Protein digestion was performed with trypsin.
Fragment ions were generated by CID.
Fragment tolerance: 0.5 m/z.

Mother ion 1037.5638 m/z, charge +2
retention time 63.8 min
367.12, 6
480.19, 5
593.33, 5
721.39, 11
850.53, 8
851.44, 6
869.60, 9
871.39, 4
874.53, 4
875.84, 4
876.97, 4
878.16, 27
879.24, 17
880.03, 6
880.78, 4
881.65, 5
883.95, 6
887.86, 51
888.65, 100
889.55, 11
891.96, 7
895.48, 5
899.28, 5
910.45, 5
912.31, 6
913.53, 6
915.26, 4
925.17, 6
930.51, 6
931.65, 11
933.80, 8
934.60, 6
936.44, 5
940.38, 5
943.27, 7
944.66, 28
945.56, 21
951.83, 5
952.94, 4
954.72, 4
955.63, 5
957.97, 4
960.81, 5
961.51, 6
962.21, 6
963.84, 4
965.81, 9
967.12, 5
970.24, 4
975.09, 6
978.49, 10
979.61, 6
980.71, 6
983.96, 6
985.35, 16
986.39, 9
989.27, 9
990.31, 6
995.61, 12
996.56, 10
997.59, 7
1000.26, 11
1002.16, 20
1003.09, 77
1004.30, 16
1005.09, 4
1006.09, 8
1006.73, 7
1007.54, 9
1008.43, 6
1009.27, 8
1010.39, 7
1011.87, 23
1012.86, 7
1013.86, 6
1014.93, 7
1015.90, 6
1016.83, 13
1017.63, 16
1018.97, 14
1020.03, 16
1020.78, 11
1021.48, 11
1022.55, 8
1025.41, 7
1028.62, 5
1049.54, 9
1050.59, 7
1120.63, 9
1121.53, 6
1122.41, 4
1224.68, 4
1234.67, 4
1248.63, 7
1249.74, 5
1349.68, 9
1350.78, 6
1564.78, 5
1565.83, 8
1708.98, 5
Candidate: no confident match
Measured neutral mass: 2073.113 Da